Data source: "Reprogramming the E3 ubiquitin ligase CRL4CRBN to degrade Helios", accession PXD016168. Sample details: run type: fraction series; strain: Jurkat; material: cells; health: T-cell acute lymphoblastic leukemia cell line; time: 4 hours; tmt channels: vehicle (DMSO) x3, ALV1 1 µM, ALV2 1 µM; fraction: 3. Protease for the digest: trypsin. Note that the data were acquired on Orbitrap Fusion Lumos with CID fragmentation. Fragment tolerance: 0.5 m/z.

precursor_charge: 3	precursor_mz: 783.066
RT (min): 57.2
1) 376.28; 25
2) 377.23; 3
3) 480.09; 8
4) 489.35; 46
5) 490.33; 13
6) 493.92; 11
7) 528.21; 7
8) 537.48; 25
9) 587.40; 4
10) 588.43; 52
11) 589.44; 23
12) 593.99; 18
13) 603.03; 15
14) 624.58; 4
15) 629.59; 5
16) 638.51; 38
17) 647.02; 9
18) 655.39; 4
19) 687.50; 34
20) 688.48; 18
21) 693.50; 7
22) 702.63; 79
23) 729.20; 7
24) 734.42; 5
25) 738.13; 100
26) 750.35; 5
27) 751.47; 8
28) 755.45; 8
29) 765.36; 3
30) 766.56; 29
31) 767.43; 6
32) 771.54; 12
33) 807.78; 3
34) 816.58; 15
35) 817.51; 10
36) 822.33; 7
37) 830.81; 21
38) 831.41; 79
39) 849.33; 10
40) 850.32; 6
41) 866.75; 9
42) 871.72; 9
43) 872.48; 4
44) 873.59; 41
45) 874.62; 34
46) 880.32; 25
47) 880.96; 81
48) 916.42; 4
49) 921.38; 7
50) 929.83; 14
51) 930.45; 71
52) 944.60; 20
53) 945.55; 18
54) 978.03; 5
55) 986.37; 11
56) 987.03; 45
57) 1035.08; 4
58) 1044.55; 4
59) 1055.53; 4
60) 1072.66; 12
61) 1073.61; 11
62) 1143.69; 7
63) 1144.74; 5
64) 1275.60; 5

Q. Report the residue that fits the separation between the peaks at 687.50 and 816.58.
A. The match is glutamate (E): gap 129.08, residue mass 129.04.

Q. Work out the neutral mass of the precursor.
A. 2346.176 Da, obtained as 3 × (m/z − 1.00728).

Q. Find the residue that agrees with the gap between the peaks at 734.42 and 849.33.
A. The residue matching the gap of 114.91 is aspartate (D), residue mass 115.03.

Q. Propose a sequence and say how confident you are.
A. (tmt)-SGAC(cam)EDHSMAQAGEVVLK(tmt) - almost certain

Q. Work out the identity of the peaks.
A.
y1 +K(tmt) 376.28
y2 +L 489.35
y3 +V 588.43
y4 +V 687.50
y5 +E 816.58
y6 +G 873.59
y7 +A 944.60
y8 +Q 1072.66
y9 +A 1143.69
b5 734.42
b6 +D 849.33
b7++ +H 493.92
b8++ +S 537.48
b9++ +M 603.03
b10 +A 1275.60
b11++ +Q 702.63
b12++ +A 738.13
b13++ +G 766.56
b14++ +E 830.81
b15++ +V 880.32
b16++ +V 929.83
b9-H2O++ 593.99
b7 or b17++ 986.37
y1 isotope 377.23
y2 isotope 490.33
y3 isotope 589.44
y4 isotope 688.48
b6 isotope 850.32
y9 isotope 1144.74